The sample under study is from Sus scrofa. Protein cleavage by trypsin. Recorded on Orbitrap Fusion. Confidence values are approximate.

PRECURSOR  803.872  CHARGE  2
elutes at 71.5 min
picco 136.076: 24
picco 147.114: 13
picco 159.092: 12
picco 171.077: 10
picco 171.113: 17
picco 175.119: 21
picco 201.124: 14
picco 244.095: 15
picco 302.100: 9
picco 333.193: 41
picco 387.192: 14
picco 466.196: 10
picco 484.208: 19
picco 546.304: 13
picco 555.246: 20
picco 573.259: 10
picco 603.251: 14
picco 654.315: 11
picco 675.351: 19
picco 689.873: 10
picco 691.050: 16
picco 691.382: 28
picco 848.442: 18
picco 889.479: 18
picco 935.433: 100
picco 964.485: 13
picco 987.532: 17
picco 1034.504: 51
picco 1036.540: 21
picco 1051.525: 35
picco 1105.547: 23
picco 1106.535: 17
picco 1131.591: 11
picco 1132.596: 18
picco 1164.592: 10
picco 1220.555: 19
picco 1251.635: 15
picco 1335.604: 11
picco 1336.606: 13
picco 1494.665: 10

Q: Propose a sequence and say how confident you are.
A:
  LGTDDAVMEENVWK | very strong

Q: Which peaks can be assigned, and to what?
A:
- 935.433: y(7)
- 1034.504: y(8)
- 333.193: y(2)
- 1105.547: y(9)
- 555.246: b(6)-H2O
- 484.208: b(5)-H2O
- 1220.555: y(10)
- 675.351: y(5)
- 171.113: b(2)
- 244.095: internal EN
- 387.192: b(4)
- 546.304: y(4)
- 147.114: y(1)
- 1336.606: y(11) iso1
- 159.092: imm. W
- 1335.604: y(11)
- 654.315: b(7)-H2O
- 573.259: b(6)
- 302.100: internal DDA

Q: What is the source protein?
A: Secretagogin (SCGN, Q06A97), residues 48 to 61; the same sequence is also encoded elsewhere (other genes: 3).